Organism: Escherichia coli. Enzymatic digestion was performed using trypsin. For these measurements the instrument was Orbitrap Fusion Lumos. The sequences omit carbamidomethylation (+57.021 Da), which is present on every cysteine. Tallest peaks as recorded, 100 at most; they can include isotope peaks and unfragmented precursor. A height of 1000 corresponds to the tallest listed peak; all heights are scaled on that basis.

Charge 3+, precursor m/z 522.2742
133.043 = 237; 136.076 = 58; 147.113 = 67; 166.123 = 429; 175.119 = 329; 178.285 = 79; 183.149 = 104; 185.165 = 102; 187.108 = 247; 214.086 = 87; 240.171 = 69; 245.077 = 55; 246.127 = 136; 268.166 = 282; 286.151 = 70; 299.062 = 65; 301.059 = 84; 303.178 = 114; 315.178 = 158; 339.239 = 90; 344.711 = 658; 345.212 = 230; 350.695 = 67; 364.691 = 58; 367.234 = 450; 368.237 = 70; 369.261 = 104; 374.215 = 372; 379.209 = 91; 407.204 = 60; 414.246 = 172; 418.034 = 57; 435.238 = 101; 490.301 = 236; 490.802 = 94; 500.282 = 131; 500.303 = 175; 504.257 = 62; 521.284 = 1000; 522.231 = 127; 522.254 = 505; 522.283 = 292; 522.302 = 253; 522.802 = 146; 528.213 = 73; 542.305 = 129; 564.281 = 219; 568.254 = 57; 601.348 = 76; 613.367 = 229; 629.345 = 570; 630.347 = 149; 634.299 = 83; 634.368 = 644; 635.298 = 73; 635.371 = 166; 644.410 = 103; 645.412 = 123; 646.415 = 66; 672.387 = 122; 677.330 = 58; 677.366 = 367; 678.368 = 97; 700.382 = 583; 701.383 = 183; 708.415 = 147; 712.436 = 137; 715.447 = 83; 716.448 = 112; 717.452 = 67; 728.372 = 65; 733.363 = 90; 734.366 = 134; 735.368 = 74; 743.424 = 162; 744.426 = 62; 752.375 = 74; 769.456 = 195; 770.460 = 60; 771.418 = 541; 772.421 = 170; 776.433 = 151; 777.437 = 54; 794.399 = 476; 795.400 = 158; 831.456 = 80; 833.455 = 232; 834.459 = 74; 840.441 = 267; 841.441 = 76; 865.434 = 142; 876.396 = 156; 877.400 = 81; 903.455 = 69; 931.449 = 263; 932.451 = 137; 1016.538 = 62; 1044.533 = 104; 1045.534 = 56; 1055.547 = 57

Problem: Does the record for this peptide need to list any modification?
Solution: No reportable modification.

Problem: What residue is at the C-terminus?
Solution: Arginine, R.

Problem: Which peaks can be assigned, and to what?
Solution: 133.043: immonium C(cam), 175.119: y1, 286.151: y2-NH3, 303.178: y2, 315.178: b5^2, 350.695: b6^2, 369.261: b3, 374.215: y3, 500.303: b4, 504.257: y4-NH3, 601.348: a5, 629.345: b5, 630.347: b5 iso1, 634.368: y5, 635.371: y5 iso1, 672.387: a6, 700.382: b6, 701.383: b6 iso1, 743.424: a7, 744.426: a7 iso1, 771.418: b7, 772.421: b7 iso1, 794.399: y6, 795.400: y6 iso1, 865.434: y7, 903.455: a8, 931.449: b8, 932.451: b8 iso1, 1016.538: a9, 1044.533: b9, 1045.534: b9 iso1

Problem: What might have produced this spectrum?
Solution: RLVMEAACLFAQR - confident, 99%

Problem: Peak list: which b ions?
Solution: b3, b4, b5, b6, b7, b8 and b9.

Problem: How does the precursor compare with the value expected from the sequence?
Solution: Taking 522.2744 as the calculated m/z, the error equals -0.4 ppm.